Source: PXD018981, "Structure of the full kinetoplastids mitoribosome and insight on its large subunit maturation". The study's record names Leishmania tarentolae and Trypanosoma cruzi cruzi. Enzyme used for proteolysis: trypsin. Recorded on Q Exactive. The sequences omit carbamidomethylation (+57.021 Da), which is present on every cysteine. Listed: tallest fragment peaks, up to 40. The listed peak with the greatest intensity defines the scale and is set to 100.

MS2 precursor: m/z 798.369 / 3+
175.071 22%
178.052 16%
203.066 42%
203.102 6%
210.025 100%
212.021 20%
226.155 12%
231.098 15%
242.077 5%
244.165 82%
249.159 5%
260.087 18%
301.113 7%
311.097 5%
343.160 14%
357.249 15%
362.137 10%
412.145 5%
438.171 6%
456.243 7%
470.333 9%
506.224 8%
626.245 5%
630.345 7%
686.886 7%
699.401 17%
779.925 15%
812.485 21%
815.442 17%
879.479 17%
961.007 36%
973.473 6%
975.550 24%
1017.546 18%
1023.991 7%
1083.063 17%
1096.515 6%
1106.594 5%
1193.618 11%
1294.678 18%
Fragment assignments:
- a2, 175.071
- b2, 203.066
- y2-H2O, 226.155
- b3-H2O, 242.077
- y2, 244.165
- b3, 260.087
- LND internal, 343.160
- y3, 357.249
- N[Deamidated]GHQ internal, 438.171
- LNDL internal, 456.243
- y4, 470.333
- YLND internal, 506.224
- y6, 699.401
- y7, 812.485
- y17^2+, 973.473
- y8, 975.550
- y18^2+, 1023.991
- y9, 1106.594
- y10, 1193.618
- y11, 1294.678
Match: SDGSTDN[Deamidated]GHQVTSMYLNDLLPK
P(correct): 0.90
PTMs: deamidation on N7; Formula: C100H157N27O39S; Monoisotopic mass: 2392.0853 Da; Backbone bonds with an ion: 13 of 21; Neutral mass: 2392.085 Da; Order not fixed by the main ion series: S1-D2, D6-V11, N17-D18, P21-K22